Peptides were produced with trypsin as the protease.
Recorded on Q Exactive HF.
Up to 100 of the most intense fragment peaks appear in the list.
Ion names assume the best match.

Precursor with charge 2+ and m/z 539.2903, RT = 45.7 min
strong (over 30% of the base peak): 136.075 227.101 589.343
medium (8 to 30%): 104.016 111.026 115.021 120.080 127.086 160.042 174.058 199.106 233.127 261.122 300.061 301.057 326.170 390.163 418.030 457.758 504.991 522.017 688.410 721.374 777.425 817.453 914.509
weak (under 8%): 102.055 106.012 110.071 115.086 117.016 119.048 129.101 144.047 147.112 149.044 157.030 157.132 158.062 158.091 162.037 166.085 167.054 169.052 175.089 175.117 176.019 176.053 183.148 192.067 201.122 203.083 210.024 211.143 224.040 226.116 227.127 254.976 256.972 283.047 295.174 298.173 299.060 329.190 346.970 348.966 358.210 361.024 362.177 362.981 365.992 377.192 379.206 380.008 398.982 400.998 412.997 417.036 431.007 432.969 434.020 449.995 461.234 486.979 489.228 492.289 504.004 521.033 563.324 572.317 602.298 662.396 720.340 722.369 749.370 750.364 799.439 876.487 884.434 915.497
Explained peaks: immonium E = 102.06; immonium F = 120.08; immonium Y = 136.08; y1-NH3 = 158.09; y1 = 175.12; int PL-CO = 183.15; int PE-CO = 199.11; int PL = 211.14; int PE = 227.10; a2 = 233.13; b2 = 261.12; y5++ = 295.17; int PEV = 326.17; int PLF = 358.21; y3-NH3 = 362.18; y3 = 379.21; b3 = 390.16; y8++ = 457.76; a4 = 461.23; b4 = 489.23; y4 = 492.29; y5-NH3 = 572.32; y5 = 589.34; y6 = 688.41; y7-H2O = 799.44; y7 = 817.45; y8 = 914.51
Sequence: YPEVPLFGR 0.99
PTMs: none | Elemental formula: C52H76N12O13 | Monoisotopic mass: 1076.5655 Da | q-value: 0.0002 | Residues the ladder does not order: F7-G8
Further peaks fit a co-eluting peptide: AMVDVFLQR, charge 2, m/z 539.79; its peaks: b2 = 203.08; y4 = 563.32; y5 = 662.40; y6 = 777.43; y7 = 876.49